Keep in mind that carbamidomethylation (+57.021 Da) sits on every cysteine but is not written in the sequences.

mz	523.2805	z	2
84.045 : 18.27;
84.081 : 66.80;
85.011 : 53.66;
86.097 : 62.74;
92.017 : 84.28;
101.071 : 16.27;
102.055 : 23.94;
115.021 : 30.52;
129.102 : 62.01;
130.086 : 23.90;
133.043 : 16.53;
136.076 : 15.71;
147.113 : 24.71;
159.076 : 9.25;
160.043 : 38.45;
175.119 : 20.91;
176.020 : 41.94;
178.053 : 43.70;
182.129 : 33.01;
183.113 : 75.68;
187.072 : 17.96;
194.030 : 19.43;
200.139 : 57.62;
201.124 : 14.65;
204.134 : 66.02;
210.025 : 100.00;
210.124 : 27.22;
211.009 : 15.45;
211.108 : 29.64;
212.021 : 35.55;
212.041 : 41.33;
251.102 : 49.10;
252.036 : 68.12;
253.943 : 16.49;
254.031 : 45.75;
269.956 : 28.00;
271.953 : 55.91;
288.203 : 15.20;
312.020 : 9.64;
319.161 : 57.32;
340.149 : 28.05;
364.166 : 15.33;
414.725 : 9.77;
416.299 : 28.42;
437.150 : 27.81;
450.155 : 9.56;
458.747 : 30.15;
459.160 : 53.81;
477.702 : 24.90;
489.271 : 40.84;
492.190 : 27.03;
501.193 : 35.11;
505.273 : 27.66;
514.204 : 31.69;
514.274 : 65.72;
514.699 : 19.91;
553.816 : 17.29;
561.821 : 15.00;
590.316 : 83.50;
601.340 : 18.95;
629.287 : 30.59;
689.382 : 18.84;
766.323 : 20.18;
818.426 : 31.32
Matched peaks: y1+ 147.113; y2+ 204.134; y3+ 319.161; y5+ 489.271; y6+ 590.316; y7+ 689.382; y8+ 818.426; y1-H2O+ 129.102; y1-NH3+ 130.086; b2-H2O+ 210.124; b2-NH3+ 211.108; b3-NH3+ 340.149; a1+ 101.071; a2+ 200.139; prec-H2O++ 514.274; imm. E-H2O 84.045; imm. K-NH3 84.081; imm. L/I 86.097; imm. E 102.055
Peptide: QVEVTGLDGK
How sure: firm
Chemical formula: C44H76N12O17
Calculated mass: 1044.5451 Da
Intensity explained: 36%
Bonds covered: 7 of 9
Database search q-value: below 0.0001
Neutral mass: 1044.546 Da
Order not fixed by the main ion series: Q1-V2, G6-L7

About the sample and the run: organism=Pseudomonas aeruginosa PAO1. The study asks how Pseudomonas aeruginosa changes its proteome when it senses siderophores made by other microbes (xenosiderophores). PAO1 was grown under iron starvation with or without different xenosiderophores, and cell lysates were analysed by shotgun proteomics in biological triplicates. The sample: strain: PAO1; material: cell lysate; medium: iron-starvation medium. The proteins underwent trypsin digestion. Acquisition instrument: Q Exactive.